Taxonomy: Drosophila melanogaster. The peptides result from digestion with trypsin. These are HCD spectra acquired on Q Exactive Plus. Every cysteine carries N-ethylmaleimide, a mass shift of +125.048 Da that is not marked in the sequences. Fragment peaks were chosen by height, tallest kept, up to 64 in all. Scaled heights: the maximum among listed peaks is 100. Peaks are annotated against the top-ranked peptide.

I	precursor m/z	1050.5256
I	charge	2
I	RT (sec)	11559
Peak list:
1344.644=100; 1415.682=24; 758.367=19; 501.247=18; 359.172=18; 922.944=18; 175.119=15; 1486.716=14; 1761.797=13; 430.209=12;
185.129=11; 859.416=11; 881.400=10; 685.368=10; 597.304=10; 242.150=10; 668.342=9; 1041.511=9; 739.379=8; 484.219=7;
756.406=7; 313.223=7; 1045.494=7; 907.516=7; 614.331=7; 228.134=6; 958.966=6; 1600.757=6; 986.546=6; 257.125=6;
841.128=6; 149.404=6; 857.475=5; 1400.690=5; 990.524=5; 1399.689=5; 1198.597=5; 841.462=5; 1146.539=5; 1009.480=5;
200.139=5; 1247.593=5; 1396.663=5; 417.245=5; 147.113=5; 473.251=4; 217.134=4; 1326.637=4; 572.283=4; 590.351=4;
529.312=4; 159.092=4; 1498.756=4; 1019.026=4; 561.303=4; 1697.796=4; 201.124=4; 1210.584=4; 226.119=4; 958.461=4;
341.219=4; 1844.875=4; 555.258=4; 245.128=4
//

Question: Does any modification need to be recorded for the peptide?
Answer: The answer is no.

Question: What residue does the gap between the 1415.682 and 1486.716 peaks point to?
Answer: Delta = 71.034; match: alanine (A) (residue mass 71.037).

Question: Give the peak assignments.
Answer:
m/z 175.119: y1+
m/z 417.245: y3+
m/z 758.367: y6+
m/z 859.416: y7+
m/z 1045.494: y8+
m/z 1146.539: y9+
m/z 1247.593: y10+
m/z 1344.644: y11+
m/z 1415.682: y12+
m/z 1486.716: y13+
m/z 1600.757: y14+
m/z 1844.875: y16+
m/z 922.944: y16++
m/z 958.461: y17++
m/z 185.129: b2+
m/z 614.331: b6+
m/z 685.368: b7+
m/z 756.406: b8+
m/z 1326.637: y11-H2O+
m/z 597.304: b6-NH3+
m/z 668.342: b7-NH3+
m/z 739.379: b8-NH3+
m/z 1041.511: prec-H2O++
m/z 217.134: internal PF-CO
m/z 245.128: internal PF
m/z 257.125: internal NAA
m/z 359.172: internal PFN
m/z 430.209: internal APFN
m/z 501.247: internal PFNAA
m/z 159.092: Imm-W
m/z 958.966: y17++ isotope

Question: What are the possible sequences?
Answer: LAAPFNAAPTTWTPEDLER (0.99)

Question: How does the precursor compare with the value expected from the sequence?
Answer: The mass error is +2.0 ppm, as the calculated m/z is 1050.5235.

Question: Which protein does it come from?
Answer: Pipsqueak, isoform O (psq, A0A6M3Q7H0), residues 809 to 827.

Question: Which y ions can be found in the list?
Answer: y1, y3, y6, y7, y8, y9, y10, y11, y12, y13, y14, y16 and y17.